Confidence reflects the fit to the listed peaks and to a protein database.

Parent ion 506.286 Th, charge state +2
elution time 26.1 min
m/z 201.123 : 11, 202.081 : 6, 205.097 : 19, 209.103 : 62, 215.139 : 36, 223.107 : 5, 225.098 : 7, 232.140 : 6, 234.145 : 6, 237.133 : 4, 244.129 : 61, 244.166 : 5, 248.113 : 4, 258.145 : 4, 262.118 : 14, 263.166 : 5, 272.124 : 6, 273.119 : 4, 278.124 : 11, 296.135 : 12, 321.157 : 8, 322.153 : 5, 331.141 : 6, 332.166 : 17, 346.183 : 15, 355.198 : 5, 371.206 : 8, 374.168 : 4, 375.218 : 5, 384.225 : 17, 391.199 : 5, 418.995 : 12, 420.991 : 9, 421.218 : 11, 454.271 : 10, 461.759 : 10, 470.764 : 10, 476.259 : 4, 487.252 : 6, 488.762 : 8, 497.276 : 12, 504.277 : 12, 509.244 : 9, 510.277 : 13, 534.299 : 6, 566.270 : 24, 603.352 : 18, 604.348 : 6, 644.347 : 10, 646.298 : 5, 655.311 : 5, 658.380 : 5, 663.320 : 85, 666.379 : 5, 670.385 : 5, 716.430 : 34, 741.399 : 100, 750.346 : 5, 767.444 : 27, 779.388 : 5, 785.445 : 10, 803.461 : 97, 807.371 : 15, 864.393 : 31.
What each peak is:
504.277 y4
716.430 y6 +LV
803.461 y7 +S
470.764 y8²⁺ +H
209.103 b2 +AH
296.135 b3 +S
273.119 y2-NH3
374.168 y3-NH3
487.252 y4-NH3
244.129 y4-NH3²⁺
785.445 y7-H2O
461.759 y8-H2O²⁺
278.124 b3-H2O
497.276 parent-H2O²⁺
Match: AHSLVLTDR
Estimated confidence: very strong, 99%
Modifications: none; Share of listed intensity explained: 34%; Protein: RCC1-like G exchanging factor-like protein (RCC1L, Q96I51); Protein's organism: Homo sapiens; Precursor neutral mass: 1010.557 Da; Order not fixed by the main ion series: L4-V5, L6-R9

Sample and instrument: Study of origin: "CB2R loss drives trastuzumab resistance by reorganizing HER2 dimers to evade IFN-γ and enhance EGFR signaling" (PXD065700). Sample from Homo sapiens. Cell lysis in GST buffer, co-immunoprecipitation (G-Sepharose or anti-HA beads), SDS-PAGE, in-gel trypsin digestion; nano Easy-nLC 1000 C18, 102-min gradient, Q Exactive DDA top 15; Mascot/Proteome Discoverer search. Sample details: strain: HEK293T; material: cells; genotype: wild type. Proteins were proteolysed with trypsin. Instrument = Q Exactive; fragmentation = HCD.